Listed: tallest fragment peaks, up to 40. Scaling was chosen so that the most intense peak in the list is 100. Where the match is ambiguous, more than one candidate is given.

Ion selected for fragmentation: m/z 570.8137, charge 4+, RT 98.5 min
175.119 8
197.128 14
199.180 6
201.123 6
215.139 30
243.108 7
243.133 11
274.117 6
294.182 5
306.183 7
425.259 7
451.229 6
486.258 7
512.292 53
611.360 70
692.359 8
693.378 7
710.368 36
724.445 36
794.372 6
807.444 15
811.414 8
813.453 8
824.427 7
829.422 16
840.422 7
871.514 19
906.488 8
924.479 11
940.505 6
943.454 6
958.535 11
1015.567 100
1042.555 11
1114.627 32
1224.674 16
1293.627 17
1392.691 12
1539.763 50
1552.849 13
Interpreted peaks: 175.119 -> y1 | 197.128 -> int PV | 215.139 -> a2 | 243.108 -> int NQ | 243.133 -> b2 | 306.183 -> y5 2+ | 425.259 -> y3 | 486.258 -> int IDKE | 512.292 -> y4 | 611.360 -> y5 | 710.368 -> b6-H2O | 724.445 -> y6 | 871.514 -> y7 | 906.488 -> b8-H2O | 958.535 -> y8 | 1015.567 -> y9 | 1114.627 -> y10 | 1224.674 -> y11-H2O | 1392.691 -> b13-NH3 | 1539.763 -> b14-NH3 | 1552.849 -> y14
First choice: ELIDKEPVNQVGSFIVSHLR
Estimated confidence: confident
Modified residues: none
Elemental formula: C102H166N28O31
Theoretical neutral mass: 2279.2274 Da
Matched intensity: 77%
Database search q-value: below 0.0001

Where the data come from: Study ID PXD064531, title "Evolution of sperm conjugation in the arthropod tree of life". Peptides were produced with trypsin as the protease. Instrument of acquisition: Orbitrap Fusion Lumos.